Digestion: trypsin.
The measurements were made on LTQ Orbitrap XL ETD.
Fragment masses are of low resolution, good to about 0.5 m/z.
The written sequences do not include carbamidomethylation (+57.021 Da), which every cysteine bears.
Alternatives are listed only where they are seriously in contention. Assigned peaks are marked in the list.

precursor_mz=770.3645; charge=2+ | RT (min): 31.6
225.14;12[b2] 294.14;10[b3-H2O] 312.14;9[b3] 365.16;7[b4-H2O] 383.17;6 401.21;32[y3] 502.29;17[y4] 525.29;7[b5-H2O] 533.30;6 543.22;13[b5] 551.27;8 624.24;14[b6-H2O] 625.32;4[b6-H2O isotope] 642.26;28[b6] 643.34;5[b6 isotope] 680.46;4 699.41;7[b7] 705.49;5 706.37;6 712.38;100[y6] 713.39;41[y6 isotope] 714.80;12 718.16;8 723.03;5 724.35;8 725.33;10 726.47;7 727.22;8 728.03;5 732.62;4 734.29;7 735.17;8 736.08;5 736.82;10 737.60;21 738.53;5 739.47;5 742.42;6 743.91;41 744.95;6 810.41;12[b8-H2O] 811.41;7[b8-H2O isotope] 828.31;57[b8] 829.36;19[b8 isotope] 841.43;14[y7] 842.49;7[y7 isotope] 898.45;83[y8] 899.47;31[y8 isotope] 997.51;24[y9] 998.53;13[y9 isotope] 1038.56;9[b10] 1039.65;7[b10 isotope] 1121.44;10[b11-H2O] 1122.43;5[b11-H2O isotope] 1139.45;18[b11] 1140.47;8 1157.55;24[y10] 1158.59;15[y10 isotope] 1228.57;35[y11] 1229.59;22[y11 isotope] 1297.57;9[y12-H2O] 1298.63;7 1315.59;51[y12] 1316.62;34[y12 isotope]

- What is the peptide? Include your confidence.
  SHSACVGEPLTPER [confident]

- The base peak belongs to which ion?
  The m/z 712.38 peak is y6, meaning the last 6 residues (PLTPER), charge 1+.